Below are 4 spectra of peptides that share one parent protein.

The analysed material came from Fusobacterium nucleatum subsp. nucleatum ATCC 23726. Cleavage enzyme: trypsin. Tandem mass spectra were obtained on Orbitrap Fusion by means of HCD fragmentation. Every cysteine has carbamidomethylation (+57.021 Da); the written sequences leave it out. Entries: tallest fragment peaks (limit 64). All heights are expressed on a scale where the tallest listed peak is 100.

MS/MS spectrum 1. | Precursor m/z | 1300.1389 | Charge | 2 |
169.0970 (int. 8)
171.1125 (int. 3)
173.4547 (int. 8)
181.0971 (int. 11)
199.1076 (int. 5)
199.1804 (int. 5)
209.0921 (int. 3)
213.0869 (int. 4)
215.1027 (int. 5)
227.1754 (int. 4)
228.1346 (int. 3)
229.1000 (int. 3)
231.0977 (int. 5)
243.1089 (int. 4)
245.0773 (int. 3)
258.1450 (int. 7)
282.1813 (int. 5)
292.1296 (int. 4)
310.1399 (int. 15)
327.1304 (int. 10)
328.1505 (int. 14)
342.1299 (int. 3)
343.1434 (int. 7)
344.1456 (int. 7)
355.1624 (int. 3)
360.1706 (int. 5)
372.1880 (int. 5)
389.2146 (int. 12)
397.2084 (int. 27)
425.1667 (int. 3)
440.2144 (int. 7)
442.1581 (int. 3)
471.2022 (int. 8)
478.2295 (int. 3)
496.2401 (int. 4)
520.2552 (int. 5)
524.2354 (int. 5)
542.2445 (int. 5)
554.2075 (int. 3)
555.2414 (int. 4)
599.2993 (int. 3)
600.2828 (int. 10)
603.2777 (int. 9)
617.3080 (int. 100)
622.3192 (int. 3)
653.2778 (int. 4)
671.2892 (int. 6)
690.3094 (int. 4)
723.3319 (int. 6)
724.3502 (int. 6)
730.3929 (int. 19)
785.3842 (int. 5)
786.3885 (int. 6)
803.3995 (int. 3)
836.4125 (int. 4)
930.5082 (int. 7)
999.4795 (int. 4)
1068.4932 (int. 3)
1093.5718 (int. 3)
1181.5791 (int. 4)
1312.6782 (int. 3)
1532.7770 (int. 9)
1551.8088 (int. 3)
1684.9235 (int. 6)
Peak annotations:
389.21 y3
520.26 y4
617.31 y5
730.39 y6
930.51 y8
1093.57 y9
1532.78 y13
215.10 b2
344.15 b3
542.24 b5
671.29 b6
258.15 y2-NH3
372.19 y3-NH3
600.28 y5-NH3
524.24 b5-H2O
653.28 b6-H2O
169.10 int PA
171.11 int PT-CO
181.10 int PT-H2O
199.11 int PT
199.18 int II-CO
213.09 int DP
227.18 int II
229.10 int PM
231.10 int TE
243.11 int NQ
245.08 int DE
282.18 int PAL
310.14 int EPT-H2O
327.13 int DPN
328.15 int EPT
342.13 int DEP
343.14 int PMN
397.21 int PALD
440.21 int LDPN
442.16 int DPND
471.20 int PMNQ
496.24 int PTEPA
603.28 int PNDLY
690.31 int PNDLYS
Likeliest peptide: VDEPTEPALDPNDLYSIIPMNQK (prob. 99%)

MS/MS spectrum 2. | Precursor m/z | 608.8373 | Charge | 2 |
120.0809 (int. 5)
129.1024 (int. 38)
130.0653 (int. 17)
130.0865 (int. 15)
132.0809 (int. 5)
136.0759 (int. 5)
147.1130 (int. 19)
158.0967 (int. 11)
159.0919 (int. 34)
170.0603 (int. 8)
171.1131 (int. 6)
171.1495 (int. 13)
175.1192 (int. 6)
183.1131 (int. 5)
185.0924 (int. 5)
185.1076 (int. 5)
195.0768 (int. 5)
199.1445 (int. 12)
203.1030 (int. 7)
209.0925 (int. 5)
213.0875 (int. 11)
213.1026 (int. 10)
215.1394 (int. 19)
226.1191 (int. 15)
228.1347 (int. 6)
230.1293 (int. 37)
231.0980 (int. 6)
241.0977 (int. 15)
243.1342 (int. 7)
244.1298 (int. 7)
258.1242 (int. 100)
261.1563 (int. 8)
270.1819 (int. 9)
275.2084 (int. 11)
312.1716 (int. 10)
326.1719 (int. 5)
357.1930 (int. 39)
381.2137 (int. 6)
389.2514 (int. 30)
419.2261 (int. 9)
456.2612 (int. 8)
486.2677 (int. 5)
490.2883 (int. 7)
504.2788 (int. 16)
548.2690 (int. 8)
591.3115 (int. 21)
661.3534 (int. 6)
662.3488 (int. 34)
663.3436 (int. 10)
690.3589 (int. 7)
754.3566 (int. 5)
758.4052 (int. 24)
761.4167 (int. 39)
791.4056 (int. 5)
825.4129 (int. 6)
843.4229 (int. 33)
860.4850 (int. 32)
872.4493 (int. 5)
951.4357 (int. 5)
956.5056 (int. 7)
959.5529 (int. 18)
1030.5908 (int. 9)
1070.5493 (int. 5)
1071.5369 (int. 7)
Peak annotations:
147.11 y1
275.21 y2
389.25 y3
504.28 y4
591.31 y5
662.35 y6
761.42 y7
381.21 y7^2
860.49 y8
959.55 y9
1030.59 y10
258.12 b2
357.19 b3
456.26 b4
129.10 y1-H2O
130.09 y1-NH3
486.27 y4-H2O
230.13 a2
171.11 int AV
171.15 int VV-CO
199.14 int VV
270.18 int AVV
159.09 imm W
Likeliest peptide: WAVVVASDNKK (prob. 99%)

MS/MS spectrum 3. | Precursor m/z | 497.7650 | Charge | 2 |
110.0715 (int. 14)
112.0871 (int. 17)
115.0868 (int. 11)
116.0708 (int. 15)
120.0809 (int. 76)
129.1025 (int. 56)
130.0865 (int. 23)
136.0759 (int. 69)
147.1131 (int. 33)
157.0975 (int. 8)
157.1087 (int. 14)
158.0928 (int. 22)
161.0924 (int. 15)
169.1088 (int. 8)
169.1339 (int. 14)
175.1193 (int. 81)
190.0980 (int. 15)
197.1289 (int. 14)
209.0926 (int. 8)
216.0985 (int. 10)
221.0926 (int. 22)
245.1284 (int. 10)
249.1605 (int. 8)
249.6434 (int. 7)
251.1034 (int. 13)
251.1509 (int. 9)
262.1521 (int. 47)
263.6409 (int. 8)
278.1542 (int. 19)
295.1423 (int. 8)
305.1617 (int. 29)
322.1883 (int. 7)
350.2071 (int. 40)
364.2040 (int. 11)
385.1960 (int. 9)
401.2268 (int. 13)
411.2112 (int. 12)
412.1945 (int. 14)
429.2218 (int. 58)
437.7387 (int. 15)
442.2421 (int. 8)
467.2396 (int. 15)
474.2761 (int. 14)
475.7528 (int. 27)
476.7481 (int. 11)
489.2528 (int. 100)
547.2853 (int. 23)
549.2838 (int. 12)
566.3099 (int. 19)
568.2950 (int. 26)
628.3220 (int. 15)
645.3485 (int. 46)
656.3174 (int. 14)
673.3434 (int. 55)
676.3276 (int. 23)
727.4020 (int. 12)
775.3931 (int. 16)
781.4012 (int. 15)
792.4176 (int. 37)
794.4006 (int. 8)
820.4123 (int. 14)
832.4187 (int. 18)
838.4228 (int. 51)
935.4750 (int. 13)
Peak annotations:
175.12 y1
322.19 y2
566.31 y4
781.40 y7
838.42 y8
429.22 b5
263.64 b6^2
673.34 b7
820.41 b8
157.11 y1-H2O
158.09 y1-NH3
305.16 y2-NH3
549.28 y4-NH3
411.21 b5-H2O
412.19 b5-NH3
656.32 b7-NH3
401.23 a5
645.35 a7
792.42 a8
489.25 parent-NH3^2
216.10 int GGT
112.09 imm R-NH3
120.08 imm F
Likeliest peptide: RGGGTPFFR (prob. 99%)

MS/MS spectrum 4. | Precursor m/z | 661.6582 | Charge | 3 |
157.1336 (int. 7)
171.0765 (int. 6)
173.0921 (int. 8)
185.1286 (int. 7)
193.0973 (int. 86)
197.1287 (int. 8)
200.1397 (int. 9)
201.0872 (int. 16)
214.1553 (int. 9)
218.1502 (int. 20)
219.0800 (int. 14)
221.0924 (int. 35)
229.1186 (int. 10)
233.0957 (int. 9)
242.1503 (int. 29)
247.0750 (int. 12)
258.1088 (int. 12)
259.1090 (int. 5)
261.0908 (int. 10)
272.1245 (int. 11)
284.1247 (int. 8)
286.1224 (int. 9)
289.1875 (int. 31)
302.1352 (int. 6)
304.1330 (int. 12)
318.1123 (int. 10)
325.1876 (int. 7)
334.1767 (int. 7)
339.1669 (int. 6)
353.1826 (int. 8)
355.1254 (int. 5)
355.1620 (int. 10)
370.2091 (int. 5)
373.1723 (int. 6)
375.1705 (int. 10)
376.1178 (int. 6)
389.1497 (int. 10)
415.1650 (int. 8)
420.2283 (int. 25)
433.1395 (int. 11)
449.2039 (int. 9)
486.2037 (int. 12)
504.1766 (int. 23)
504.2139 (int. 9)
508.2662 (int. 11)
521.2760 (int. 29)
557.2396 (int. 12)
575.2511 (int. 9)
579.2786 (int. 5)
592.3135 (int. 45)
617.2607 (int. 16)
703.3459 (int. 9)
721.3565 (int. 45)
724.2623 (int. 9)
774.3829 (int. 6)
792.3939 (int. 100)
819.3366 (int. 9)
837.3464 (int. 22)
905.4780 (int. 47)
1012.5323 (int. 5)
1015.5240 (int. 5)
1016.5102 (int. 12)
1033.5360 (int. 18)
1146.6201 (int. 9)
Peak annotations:
218.15 y2
289.19 y3
420.23 y4
521.28 y5
592.31 y6
721.36 y7
792.39 y8
905.48 y9
1033.54 y10
1146.62 y11
221.09 b2
334.18 b3
449.20 b4
837.35 b8
200.14 y2-H2O
703.35 y7-H2O
774.38 y8-H2O
1015.52 y10-H2O
1016.51 y10-NH3
508.27 y10-H2O^2
819.34 b8-H2O
193.10 a2
157.13 int AI-CO
173.09 int AT
185.13 int AI
201.09 int AE
214.16 int IQ-CO
219.08 int DM-CO
229.12 int ID
233.10 int TM
242.15 int IQ
247.08 int DM
258.11 int EGA
261.09 int ME
272.12 int AEA
284.12 int EAT-H2O
286.12 int ATM-H2O
302.14 int EAT
304.13 int ATM
318.11 int MEG
370.21 int GAIQ
373.17 int AEAT
375.17 int ATMA
376.12 int DME
389.15 int MEGA
433.14 int DMEG
Likeliest peptide: GYIDMEGAIQIAEATMAAK (prob. 99%)

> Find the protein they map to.
Glutaconyl-CoA decarboxylase subunit alpha (gcdA, D5RC23).

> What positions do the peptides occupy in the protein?
WAVVVASDNKK (104-114), RGGGTPFFR (163-171), GYIDMEGAIQIAEATMAAK (227-245), VDEPTEPALDPNDLYSIIPMNQK (294-316).

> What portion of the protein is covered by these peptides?
Covered residues: 62/584 (11%).